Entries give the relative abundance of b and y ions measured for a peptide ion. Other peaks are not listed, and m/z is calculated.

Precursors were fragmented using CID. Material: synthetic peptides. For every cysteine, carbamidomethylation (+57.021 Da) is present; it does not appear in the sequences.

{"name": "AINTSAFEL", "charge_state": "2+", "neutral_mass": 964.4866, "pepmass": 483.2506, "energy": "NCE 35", "productMz": [894.457,834.399,781.373,705.357,667.330,566.282,558.288,487.251,408.213,400.219,299.171,261.145,185.128], "abundance": [4,999,75,310,133,168,398,2,857,195,50,170,75], "label": ["y8","b8","y7","b7","y6","y5","b6","b5","y3","b4","b3","y2","b2"]}

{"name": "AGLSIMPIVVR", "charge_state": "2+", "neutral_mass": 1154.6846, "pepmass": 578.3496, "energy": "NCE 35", "productMz": [1084.655,1027.633,981.580,914.549,882.512,827.517,783.443,714.433,670.359,583.393,573.307,514.320,486.340,457.778,442.266,414.262,373.256,357.720,329.182,292.200,274.187,242.150,175.119], "abundance": [1,6,28,229,45,255,18,999,7,340,4,111,19,22,380,78,40,12,84,4,44,44,22], "label": ["y10","y9","b10","y8","b9","y7","b8","y6","b7","y5","b6","y9^2","y4","y8^2","b5","y7^2","y3","y6^2","b4","y5^2","y2","b3","y1"]}

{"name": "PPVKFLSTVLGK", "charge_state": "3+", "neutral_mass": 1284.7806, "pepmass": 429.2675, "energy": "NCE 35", "productMz": [1091.682,992.614,969.577,870.508,864.519,769.461,717.451,682.429,604.366,594.871,570.345,569.345,546.345,541.834,517.334,496.811,485.292,432.763,422.276,416.287,385.234,359.229,341.718,317.218,302.687,294.181,285.176,259.171,204.134,195.113,159.113,147.113], "abundance": [2,17,9,3,45,18,56,23,251,999,64,45,84,34,128,90,51,5,110,165,94,61,120,141,14,49,29,22,61,9,10,48], "label": ["y10","y9","b9","b8","y8","b7","y7","b6","y6","y11^2","b11^2","b5","y10^2","b10^2","y5","y9^2","b9^2","y8^2","b4","y4","b7^2","y7^2","b6^2","y3","y6^2","b3","b5^2","y5^2","y2","b2","y3^2","y1"]}

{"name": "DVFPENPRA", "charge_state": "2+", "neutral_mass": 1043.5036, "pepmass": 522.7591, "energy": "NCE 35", "productMz": [955.463,929.484,830.416,799.362,702.309,683.347,588.266,586.294,478.235,465.246,459.224,457.252,415.711,362.171,343.209,342.177,246.156,229.130,215.103], "abundance": [7,2,165,14,30,975,8,24,206,123,18,35,999,351,48,217,8,11,155], "label": ["b8","y8","y7","b7","b6","y6","b5","y5","b8^2","y8^2","b4","y4","y7^2","b3","y3","y6^2","y2","y4^2","b2"]}

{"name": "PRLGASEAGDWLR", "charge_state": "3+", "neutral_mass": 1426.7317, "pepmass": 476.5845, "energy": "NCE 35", "productMz": [1004.480,954.464,846.410,839.437,782.416,717.368,711.378,665.847,646.331,627.317,589.309,587.796,582.336,570.775,531.254,495.304,477.736,474.282,467.225,424.267,423.709,420.222,391.711,367.245,359.188,356.193,323.669,295.158,291.672,288.203,254.161,248.156,237.645,184.126,175.119], "abundance": [1,5,18,27,56,329,248,19,951,78,221,24,101,56,28,137,3,4,357,50,33,292,999,34,295,408,49,38,56,163,44,16,16,4,113], "label": ["y9","b10","y7","b9","b8","y6","b7","y12^2","y5","b12^2","y4","y11^2","b6","b11^2","y10^2","b5","b10^2","y3","y8^2","b4","y7^2","b9^2","b8^2","b3","y6^2","b7^2","y5^2","y4^2","b6^2","y2","b2","b5^2","y3^2","b3^2","y1"]}

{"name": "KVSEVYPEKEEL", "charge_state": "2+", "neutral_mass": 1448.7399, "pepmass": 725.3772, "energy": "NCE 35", "productMz": [1321.652,1318.652,1222.584,1189.610,1135.552,1060.567,1006.509,932.472,907.441,803.430,744.377,706.377,661.330,659.830,647.325,595.309,568.280,543.314,530.787,518.282,454.224,444.245,402.219,390.187,315.203,261.145,228.171], "abundance": [160,12,370,121,55,284,157,275,776,44,995,944,39,999,85,266,5,330,13,219,7,53,1,37,17,9,26], "label": ["y11","b11","y10","b10","y9","b9","y8","b8","y7","b7","y6","b6","y11^2","b11^2","y5","b10^2","y9^2","b5","b9^2","y4","y7^2","b4","b7^2","y3","b3","y2","b2"]}

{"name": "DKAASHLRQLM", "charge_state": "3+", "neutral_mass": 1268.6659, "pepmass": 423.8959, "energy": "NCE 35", "productMz": [955.514,884.477,879.480,797.445,723.378,660.386,610.294,577.827,560.815,547.302,513.779,504.273,478.261,473.235,442.742,399.226,391.201,386.203,362.193,330.697,315.166,305.651,274.155,263.142,244.129,237.121,193.605,158.087,150.058], "abundance": [2,3,1,5,1,125,24,16,221,137,999,155,129,18,42,54,25,565,35,27,18,54,11,16,37,3,1,2,46], "label": ["y8","y7","b8","y6","b7","y5","b6","y10^2","b10^2","y4","y9^2","b9^2","y8^2","b5","y7^2","y6^2","y3","b4","b7^2","y5^2","b3","b6^2","y4^2","y2","b2","b5^2","b4^2","b3^2","y1"]}

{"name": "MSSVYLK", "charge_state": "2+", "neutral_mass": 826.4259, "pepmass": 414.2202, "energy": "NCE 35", "productMz": [696.393,681.328,609.361,568.244,522.329,423.260,405.180,348.700,306.112,305.184,260.197,219.080,147.113], "abundance": [219,82,149,319,23,20,746,11,17,2,999,59,125], "label": ["y6","b6","y5","b5","y4","y3","b4","y6^2","b3","y5^2","y2","b2","y1"]}